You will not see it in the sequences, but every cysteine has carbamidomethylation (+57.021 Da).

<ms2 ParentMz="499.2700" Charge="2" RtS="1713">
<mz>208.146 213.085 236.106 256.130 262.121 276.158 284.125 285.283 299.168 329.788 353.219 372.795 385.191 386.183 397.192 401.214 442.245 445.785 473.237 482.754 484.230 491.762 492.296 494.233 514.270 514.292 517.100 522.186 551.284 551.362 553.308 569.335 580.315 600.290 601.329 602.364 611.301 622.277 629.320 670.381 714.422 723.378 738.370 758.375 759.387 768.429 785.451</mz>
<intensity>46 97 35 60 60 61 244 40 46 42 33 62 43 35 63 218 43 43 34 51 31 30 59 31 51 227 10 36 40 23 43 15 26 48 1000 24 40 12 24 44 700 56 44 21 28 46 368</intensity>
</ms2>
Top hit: DPALSLPER
Est. probability: 0.99
PTMs: none; Molecular formula: C43H72N12O15; Theoretical neutral mass: 996.5240 Da; Mass error: +1.4 ppm; Explained intensity: 67%; Cleavages seen: 5 of 8; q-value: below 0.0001; From protein: Hydrogenobyrinate a,c-diamide synthase (cobB, Q57CK2); Protein positions: 178-186; Taxon: Brucella abortus; Observed mass: 996.525 Da; Order not fixed by the main ion series: D1-P2, P7-R9
Marked peaks:
401.214,y3
514.292,y4
601.329,y5
714.422,y6
785.451,y7
213.085,b2
284.125,b3
768.429,y7-NH3
256.130,a3

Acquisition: This sample is of Brucella abortus origin. The digestion used trypsin. MS/MS acquired on timsTOF Pro.